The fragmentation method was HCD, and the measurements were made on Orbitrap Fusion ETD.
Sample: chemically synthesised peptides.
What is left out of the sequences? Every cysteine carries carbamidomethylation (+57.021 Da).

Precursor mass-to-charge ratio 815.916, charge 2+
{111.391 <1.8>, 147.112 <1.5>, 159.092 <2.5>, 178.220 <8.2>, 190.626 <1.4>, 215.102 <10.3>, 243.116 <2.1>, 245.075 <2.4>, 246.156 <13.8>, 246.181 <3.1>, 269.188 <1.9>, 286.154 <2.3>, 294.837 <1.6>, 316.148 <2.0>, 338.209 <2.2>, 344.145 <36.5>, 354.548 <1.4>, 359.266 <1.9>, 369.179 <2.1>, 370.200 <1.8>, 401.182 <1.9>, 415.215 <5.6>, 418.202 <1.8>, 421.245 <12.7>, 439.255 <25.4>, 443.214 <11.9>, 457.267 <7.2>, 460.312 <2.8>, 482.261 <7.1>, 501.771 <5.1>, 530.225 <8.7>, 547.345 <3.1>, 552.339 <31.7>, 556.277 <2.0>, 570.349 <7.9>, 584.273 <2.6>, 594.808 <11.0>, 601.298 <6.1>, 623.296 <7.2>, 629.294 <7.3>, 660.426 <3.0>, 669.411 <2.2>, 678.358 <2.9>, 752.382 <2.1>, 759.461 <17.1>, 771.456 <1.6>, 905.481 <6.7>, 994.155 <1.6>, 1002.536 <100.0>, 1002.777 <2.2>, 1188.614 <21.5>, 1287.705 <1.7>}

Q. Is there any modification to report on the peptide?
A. No modification to report.

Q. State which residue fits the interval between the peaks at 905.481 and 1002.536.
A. A difference of 97.055 is observed; it matches proline (P), residue mass 97.053.

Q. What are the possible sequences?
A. VDEVWPNLFIGDAR (confident)

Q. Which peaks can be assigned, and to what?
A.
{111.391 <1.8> [none], 147.112 <1.5> [none], 159.092 <2.5> [immonium W], 178.220 <8.2> [none], 190.626 <1.4> [none], 215.102 <10.3> [b2], 243.116 <2.1> [none], 245.075 <2.4> [int(DE)], 246.156 <13.8> [y2], 246.181 <3.1> [none], 269.188 <1.9> [none], 286.154 <2.3> [int(VW)], 294.837 <1.6> [none], 316.148 <2.0> [a3], 338.209 <2.2> [none], 344.145 <36.5> [b3], 354.548 <1.4> [none], 359.266 <1.9> [none], 369.179 <2.1> [none], 370.200 <1.8> [none], 401.182 <1.9> [y4-NH3], 415.215 <5.6> [none], 418.202 <1.8> [y4], 421.245 <12.7> [none], 439.255 <25.4> [none], 443.214 <11.9> [b4], 457.267 <7.2> [none], 460.312 <2.8> [none], 482.261 <7.1> [none], 501.771 <5.1> [y9 2+], 530.225 <8.7> [int(DEVW)], 547.345 <3.1> [none], 552.339 <31.7> [none], 556.277 <2.0> [none], 570.349 <7.9> [none], 584.273 <2.6> [none], 594.808 <11.0> [y10 2+], 601.298 <6.1> [a5], 623.296 <7.2> [none], 629.294 <7.3> [b5], 660.426 <3.0> [none], 669.411 <2.2> [none], 678.358 <2.9> [y6], 752.382 <2.1> [none], 759.461 <17.1> [none], 771.456 <1.6> [none], 905.481 <6.7> [y8], 994.155 <1.6> [none], 1002.536 <100.0> [y9], 1002.777 <2.2> [none], 1188.614 <21.5> [y10], 1287.705 <1.7> [none]}

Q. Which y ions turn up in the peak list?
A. y2, y4, y6, y8, y9 and y10.